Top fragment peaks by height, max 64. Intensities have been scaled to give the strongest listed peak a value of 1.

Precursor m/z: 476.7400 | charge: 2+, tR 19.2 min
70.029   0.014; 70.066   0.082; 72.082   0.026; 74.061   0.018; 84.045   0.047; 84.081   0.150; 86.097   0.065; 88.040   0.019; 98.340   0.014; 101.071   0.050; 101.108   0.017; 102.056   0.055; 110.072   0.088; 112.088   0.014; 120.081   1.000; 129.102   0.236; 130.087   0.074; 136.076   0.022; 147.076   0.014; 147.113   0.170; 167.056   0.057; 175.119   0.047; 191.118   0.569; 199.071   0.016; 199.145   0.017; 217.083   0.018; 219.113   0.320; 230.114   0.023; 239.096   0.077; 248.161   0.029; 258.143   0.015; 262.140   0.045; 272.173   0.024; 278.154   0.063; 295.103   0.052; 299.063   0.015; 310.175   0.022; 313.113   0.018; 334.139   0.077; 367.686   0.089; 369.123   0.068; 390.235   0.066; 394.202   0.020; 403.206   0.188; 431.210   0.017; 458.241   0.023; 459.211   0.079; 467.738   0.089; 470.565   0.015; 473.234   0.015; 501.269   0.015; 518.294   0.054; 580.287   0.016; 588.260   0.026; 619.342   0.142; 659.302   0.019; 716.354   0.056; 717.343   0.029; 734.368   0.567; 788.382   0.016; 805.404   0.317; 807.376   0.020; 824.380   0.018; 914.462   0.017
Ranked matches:
1. FADTQKDK, 99%
PTMs: none
Elemental formula: C41H65N11O15
Error: -0.7 ppm
Share of listed intensity explained: 80%
Neutral mass: 951.465 Da
Order not fixed by the main ion series: none
Fragment assignments: 74.061: Imm-T, 84.045: Imm-Q-NH3, 84.081: Imm-K-NH3, 88.040: Imm-D, 101.071: Imm-Q, 101.108: Imm-K, 120.081: Imm-F, 129.102: y1-H2O, 130.087: y1-NH3, 147.113: y1, 191.118: a2, 199.071: int DT-H2O, 217.083: int DT, 219.113: b2, 230.114: int TQ, 262.140: y2, 310.175: y5++, 334.139: b3, 367.686: y6++, 390.235: y3, 394.202: y7-H2O++, 403.206: y7++, 467.738: p-H2O++, 473.234: int DTQK, 501.269: y4-NH3, 518.294: y4, 619.342: y5, 716.354: y6-H2O, 717.343: y6-NH3, 734.368: y6, 788.382: y7-NH3, 805.404: y7

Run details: Sample origin: Homo sapiens. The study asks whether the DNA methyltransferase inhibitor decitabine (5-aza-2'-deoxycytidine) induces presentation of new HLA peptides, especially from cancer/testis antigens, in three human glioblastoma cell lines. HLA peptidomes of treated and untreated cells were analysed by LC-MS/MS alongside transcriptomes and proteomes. Sample conditions: material: glioblastoma cell line cells. The experiment used HCD for fragmentation.